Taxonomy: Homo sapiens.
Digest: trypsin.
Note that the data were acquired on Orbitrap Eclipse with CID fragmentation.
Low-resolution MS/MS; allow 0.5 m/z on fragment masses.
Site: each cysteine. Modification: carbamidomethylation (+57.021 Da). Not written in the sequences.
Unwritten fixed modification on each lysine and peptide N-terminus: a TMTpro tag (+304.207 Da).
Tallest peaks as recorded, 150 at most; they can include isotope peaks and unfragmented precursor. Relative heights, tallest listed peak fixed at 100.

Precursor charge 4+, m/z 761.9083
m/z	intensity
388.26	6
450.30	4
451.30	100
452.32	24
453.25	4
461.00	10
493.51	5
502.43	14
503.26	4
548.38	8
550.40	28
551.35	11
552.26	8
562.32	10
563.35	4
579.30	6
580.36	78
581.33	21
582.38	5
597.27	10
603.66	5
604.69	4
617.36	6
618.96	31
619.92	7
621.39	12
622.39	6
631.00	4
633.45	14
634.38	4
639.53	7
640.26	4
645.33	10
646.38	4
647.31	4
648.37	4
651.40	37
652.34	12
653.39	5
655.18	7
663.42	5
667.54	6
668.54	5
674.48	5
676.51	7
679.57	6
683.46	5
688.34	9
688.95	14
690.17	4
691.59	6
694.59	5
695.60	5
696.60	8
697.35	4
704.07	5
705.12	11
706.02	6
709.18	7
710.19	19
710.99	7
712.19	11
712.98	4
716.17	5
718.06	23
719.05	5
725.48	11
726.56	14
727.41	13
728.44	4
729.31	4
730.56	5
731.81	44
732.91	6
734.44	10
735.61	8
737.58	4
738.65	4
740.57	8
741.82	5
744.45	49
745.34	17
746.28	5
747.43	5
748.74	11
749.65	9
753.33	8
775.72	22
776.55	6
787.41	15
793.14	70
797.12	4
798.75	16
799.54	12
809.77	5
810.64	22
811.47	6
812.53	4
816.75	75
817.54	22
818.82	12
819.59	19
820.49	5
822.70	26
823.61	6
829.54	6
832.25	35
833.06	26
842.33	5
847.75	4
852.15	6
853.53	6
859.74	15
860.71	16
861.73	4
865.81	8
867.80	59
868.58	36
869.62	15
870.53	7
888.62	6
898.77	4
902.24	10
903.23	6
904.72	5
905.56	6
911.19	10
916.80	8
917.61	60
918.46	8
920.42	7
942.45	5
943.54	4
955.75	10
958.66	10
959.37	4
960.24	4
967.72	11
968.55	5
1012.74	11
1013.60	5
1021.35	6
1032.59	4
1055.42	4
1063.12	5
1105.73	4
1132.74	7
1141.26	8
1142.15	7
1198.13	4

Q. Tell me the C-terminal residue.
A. K, lysine.

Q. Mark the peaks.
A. 451.30 [y1], 580.36 [y2], 651.40 [y3], 705.12 [y10^2], 955.75 [y15^2], 1012.74 [y16^2], 633.45 [b3], 618.96 [b9^2], 818.82 [b13^2], 1141.26 [b19^2], 562.32 [y2-H2O], 718.06 [b11-H2O^2], 911.19 [b15-H2O^2], 967.72 [b16-H2O^2], 452.32 [y1 isotope], 581.33 [y2 isotope], 652.34 [y3 isotope]

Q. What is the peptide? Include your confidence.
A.
1. SLQADTTNTDTALTTLEEALAEK (0.99)

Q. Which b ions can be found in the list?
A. b3, b9, b13 and b19.

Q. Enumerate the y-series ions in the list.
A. y1, y2, y3, y10, y15 and y16.